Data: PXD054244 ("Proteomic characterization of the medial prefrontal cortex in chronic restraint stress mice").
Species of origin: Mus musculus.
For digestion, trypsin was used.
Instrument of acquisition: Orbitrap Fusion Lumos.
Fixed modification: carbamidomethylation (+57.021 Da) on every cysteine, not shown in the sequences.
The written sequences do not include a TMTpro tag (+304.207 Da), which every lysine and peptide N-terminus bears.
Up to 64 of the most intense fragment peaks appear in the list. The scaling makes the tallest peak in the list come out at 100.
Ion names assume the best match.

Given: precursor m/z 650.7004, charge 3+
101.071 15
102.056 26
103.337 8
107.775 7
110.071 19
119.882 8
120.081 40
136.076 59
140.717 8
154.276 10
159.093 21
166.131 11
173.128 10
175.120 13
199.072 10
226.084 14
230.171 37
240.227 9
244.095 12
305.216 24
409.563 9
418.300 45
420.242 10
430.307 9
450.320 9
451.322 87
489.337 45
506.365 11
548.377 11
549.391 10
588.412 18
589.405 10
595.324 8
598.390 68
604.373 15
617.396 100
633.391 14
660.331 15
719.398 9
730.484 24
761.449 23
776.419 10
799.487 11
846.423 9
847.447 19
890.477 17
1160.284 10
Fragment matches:
Imm-Q 101.071
Imm-E 102.056
Imm-F 120.081
Imm-Y 136.076
internal-EN-H2O 226.084
internal-EN 244.095
intact tag 305.216
b(1) 418.300
y(1) 451.322
b(2) 489.337
a(3) 589.405
y(2) 598.390
b(3) 617.396
b(4) 730.484
y(3) 761.449
Plausible peptides:
1) LAQLSENEYFK (prob. 0.99)
Modifications: only the fixed ones
Molecular formula: C77[13C]14H142N16[15N]4O26
Protein match: E3 ubiquitin-protein ligase CBL-B (Cblb, Q3TTA7)
Taxon: Mus musculus
Observed mass: 1949.079 Da
Stretches of unproven order: S5-E8